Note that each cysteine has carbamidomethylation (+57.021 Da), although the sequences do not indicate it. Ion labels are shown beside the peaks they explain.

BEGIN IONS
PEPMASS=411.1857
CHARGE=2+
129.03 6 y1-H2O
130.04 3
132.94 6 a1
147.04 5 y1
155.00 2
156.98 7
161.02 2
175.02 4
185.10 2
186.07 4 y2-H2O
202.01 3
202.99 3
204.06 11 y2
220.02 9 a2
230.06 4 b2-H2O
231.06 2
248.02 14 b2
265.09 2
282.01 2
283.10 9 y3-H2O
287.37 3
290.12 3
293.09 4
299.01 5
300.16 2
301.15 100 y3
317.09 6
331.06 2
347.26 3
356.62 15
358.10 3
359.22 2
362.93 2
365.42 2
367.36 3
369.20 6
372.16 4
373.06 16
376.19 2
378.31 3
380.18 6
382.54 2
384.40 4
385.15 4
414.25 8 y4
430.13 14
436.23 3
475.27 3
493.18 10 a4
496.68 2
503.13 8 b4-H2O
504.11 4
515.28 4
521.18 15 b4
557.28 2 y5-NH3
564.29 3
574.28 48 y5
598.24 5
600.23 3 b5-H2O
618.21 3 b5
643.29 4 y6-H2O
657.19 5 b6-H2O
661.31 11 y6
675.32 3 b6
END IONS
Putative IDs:
* CSCLPGK (near certain)
Modified residues: only the fixed ones
Error: -0.4 ppm
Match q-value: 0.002

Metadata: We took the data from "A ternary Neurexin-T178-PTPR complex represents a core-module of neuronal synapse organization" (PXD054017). Species in the dataset: Mus musculus and Rattus norvegicus. Experimental condition: material: brain membrane fraction; treatment: affinity purification with anti-NRX1-3; method: Orbitrap Elite, CID top10. Cleavage enzyme: trypsin. Expect fragment mass errors of up to 0.5 m/z.